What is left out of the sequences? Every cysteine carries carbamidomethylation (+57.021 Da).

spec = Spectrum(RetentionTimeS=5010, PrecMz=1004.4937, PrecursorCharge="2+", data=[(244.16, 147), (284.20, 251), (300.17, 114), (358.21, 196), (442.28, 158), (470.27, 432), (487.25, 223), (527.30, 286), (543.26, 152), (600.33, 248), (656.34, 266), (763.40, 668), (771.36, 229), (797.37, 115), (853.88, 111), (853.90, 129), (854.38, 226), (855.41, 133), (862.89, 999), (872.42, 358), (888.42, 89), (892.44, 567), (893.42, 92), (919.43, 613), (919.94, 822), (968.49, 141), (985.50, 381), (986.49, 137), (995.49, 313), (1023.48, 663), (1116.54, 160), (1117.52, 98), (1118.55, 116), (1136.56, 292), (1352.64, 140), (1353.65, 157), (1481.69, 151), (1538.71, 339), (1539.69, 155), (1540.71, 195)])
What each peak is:
244.16: y2+
284.20: b3+
358.21: y3+
470.27: b4+
487.25: y4+
527.30: b5+
600.33: y5+
656.34: b6+
763.40: y6+
771.36: b7+
853.90: y14-H2O++
854.38: y14-NH3++
862.89: y14++
872.42: b8+
892.44: y7+
919.43: y15++
919.94: y15++ isotope
985.50: b9+
995.49: p-H2O++
1023.48: y8+
1116.54: b10+
1118.55: y9-H2O+
1136.56: y9+
1352.64: y11+
1353.65: y11+ isotope
1481.69: y12+
1538.71: y13+
Best hit: GIIWGEDTLMEYLENPK
Assignment confidence: 99%
Modified residues: none
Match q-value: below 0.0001
Organism: Homo sapiens
Measured neutral mass: 2006.973 Da
Stretches of unproven order: G1-I2, P16-K17

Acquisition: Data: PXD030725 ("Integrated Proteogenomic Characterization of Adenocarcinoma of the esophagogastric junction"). Taxonomy: Homo sapiens. Proteomic and phosphoproteomic profiling of esophagogastric junction adenocarcinoma tumors and paired normal adjacent tissues from patients. The design supports tumor versus normal adjacent tissue comparisons and comparison of proteomic subtypes among tumors. Sample details: material: esophagogastric junction tissue. Proteolysis was carried out with trypsin. Instrument = autoflex.